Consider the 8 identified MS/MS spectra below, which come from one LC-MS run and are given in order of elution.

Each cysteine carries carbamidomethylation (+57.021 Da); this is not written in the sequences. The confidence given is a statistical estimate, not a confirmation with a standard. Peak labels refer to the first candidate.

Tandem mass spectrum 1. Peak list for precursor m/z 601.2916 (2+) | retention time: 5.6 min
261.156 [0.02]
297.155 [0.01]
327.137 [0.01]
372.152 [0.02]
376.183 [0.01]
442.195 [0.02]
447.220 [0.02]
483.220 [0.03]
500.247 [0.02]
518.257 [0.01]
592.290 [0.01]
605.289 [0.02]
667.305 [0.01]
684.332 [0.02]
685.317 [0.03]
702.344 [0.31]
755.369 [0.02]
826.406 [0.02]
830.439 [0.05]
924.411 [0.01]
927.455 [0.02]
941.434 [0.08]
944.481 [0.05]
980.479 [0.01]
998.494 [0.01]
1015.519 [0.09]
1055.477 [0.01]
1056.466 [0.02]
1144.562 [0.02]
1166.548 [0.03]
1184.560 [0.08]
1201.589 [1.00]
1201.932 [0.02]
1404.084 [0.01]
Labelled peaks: 261.156: y2 | 376.183: y3 | 447.220: y4 | 518.257: y5 | 605.289: y6 | 702.344: y7 | 830.439: y8 | 944.481: y9 | 1015.519: y10 | 1144.562: y11 | 372.152: b4 | 500.247: b5 | 684.332: b7 | 755.369: b8 | 826.406: b9 | 941.434: b10 | 1055.477: b11 | 685.317: y7-NH3 | 927.455: y9-NH3 | 998.494: y10-NH3 | 483.220: b5-NH3 | 667.305: b7-NH3 | 924.411: b10-NH3 | 592.290: precursor-H2O(2+) | 1201.589: precursor | 442.195: internal PSAAD
Assignment: GEANKPSAADNK
How sure: almost certain, 99%

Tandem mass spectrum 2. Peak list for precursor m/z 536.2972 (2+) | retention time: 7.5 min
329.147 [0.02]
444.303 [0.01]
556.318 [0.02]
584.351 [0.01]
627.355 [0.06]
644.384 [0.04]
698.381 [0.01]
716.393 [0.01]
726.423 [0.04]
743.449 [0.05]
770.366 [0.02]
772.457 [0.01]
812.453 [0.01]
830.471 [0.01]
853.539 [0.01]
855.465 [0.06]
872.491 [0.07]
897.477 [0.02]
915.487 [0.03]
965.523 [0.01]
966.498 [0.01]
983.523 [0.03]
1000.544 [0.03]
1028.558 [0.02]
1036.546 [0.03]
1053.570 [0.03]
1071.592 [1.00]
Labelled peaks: 444.303: y3 | 644.384: y5 | 743.449: y6 | 872.491: y7 | 1000.544: y8 | 329.147: b3 | 897.477: b8 | 556.318: y4-NH3 | 627.355: y5-NH3 | 726.423: y6-NH3 | 855.465: y7-NH3 | 983.523: y8-NH3 | 1071.592: precursor
Assignment: AQEVAELRR
How sure: almost certain, 99%

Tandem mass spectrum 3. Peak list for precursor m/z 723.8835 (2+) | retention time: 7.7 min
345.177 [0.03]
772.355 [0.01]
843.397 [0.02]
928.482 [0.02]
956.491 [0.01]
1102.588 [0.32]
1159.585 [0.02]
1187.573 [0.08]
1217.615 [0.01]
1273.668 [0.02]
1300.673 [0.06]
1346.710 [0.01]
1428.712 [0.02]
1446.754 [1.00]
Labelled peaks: 1102.588: y9 | 1217.615: y10 | 345.177: b3 | 1187.573: b10 | 1446.754: precursor
Assignment: TKDPPRYEEAIK
How sure: highly likely, 90%

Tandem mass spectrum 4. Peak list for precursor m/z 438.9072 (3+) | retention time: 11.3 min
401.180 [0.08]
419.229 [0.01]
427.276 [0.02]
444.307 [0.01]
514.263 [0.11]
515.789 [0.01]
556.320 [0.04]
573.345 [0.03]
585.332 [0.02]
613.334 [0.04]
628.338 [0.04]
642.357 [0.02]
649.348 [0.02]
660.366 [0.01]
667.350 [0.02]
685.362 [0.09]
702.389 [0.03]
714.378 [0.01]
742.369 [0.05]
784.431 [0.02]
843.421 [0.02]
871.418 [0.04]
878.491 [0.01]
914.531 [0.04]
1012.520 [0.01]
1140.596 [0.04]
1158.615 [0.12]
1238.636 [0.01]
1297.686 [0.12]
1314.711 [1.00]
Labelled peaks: 444.307: y3 | 573.345: y4 | 702.389: y5 | 914.531: y7 | 1158.615: y9 | 401.180: b3 | 514.263: b4 | 613.334: b5 | 742.369: b6 | 871.418: b7 | 1140.596: b9 | 427.276: y3-NH3 | 556.320: y4-NH3 | 685.362: y5-NH3 | 784.431: y6-NH3 | 714.378: a6 | 843.421: a7 | 1314.711: precursor
Assignment: REDLVEEIRR
How sure: almost certain, 99%

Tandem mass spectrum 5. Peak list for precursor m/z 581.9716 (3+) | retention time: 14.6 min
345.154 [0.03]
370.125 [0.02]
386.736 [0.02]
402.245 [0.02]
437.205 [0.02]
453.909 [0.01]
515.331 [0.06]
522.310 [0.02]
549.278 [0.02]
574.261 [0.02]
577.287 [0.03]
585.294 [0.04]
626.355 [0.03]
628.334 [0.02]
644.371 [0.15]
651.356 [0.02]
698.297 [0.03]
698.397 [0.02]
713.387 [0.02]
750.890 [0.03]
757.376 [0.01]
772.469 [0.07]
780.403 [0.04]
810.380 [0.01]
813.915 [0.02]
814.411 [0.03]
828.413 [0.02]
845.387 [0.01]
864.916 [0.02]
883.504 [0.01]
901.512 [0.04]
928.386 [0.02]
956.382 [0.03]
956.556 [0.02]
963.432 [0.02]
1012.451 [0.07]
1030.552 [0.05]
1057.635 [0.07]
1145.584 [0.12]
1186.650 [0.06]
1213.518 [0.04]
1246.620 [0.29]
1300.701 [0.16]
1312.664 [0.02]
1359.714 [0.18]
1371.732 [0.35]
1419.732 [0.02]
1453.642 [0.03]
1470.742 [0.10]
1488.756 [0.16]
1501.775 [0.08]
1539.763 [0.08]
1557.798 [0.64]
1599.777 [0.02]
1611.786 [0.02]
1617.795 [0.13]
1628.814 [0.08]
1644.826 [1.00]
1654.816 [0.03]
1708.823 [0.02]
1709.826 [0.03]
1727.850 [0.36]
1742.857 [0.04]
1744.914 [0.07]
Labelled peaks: 515.331: y4 | 956.556: y8 | 1186.650: y10 | 1300.701: y11 | 1371.732: y12 | 750.890: y13(2+) | 1557.798: y14 | 1644.826: y15 | 698.397: y6-NH3 | 1539.763: y14-H2O | 813.915: y15-H2O(2+) | 814.411: y15-NH3(2+) | 1012.451: b10-NH3
Assignment: VSGEANETQIAEALRR
How sure: almost certain, 99%

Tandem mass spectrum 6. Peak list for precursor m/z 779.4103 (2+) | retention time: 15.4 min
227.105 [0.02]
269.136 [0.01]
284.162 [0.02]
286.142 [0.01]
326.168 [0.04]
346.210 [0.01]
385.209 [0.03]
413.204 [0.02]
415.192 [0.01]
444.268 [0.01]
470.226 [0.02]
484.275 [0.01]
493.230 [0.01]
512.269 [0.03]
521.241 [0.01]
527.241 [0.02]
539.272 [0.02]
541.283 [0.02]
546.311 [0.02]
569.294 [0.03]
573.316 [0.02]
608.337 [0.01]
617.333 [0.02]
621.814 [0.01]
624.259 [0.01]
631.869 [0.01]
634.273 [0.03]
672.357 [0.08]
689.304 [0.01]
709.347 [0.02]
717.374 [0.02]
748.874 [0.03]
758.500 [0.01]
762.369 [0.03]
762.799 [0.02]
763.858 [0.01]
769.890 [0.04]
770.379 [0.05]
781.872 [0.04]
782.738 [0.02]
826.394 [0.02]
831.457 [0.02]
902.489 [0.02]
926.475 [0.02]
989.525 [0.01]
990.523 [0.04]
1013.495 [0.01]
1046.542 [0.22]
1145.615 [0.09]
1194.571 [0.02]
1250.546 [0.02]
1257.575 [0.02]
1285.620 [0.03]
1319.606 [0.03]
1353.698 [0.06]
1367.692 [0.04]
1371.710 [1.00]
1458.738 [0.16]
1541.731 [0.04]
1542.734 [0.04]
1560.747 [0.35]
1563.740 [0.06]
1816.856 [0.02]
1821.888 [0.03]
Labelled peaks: 346.210: y3 | 831.457: y8 | 902.489: y9 | 989.525: y10 | 1046.542: y11 | 1145.615: y12 | 573.316: y12(2+) | 1371.710: y14 | 1458.738: y15 | 284.162: b3 | 413.204: b4 | 512.269: b5 | 569.294: b6 | 1353.698: y14-H2O | 709.347: b8-H2O | 385.209: a4 | 484.275: a5 | 286.142: internal EVG | 326.168: internal PEV | 470.226: internal PEVGS
Assignment: VSPEVGSADVASIAQK
How sure: almost certain, 99%

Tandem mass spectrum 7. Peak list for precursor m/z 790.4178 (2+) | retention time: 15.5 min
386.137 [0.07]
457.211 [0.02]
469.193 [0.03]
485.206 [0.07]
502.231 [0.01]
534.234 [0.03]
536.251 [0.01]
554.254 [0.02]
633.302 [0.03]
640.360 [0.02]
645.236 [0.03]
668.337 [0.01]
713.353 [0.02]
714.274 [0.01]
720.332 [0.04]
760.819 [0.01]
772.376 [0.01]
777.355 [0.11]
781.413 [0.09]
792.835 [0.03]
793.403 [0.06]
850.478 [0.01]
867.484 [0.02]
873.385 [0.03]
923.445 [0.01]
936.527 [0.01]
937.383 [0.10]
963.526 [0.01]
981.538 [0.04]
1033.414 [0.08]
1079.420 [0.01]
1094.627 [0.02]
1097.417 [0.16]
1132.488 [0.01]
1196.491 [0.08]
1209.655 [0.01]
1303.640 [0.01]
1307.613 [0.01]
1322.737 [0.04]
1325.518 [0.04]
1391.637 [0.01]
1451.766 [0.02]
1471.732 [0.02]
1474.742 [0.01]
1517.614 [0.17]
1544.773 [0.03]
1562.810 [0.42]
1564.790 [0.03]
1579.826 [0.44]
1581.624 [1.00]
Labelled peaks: 640.360: y5 | 867.484: y7 | 981.538: y8 | 1094.627: y9 | 1209.655: y10 | 1322.737: y11 | 1451.766: y12 | 713.353: b6 | 850.478: y7-NH3 | 963.526: y8-H2O | 469.193: b4-NH3 | 923.445: b8-NH3 | 781.413: precursor-H2O(2+)
Assignment: QELDINNITTYKK
How sure: highly likely, 90%

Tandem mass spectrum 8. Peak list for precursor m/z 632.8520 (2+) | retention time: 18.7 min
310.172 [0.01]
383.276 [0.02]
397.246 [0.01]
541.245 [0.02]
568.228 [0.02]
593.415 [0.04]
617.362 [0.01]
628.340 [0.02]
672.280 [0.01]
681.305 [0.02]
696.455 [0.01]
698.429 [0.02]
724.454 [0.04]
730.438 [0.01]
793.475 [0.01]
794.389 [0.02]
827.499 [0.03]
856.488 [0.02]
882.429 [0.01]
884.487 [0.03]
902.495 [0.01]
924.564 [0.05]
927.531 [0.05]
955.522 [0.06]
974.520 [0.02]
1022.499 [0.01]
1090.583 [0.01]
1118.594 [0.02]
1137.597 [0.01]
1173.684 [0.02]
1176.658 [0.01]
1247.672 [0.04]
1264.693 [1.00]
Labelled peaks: 310.172: y2 | 541.245: y4 | 672.280: y5 | 882.429: y7 | 383.276: b3 | 593.415: b5 | 724.454: b6 | 884.487: b7 | 955.522: b8 | 1118.594: b9 | 696.455: a6 | 856.488: a7 | 927.531: a8 | 1264.693: precursor
Assignment: RLLPIMCAYK
How sure: highly likely, 90%

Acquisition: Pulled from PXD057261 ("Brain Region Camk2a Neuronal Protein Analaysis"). The material is from Mus musculus. Sample details: extract: BONCAT-labelled protein enrichment (DBCO beads). Proteolysis: trypsin. The instrument in this experiment was timsTOF Pro.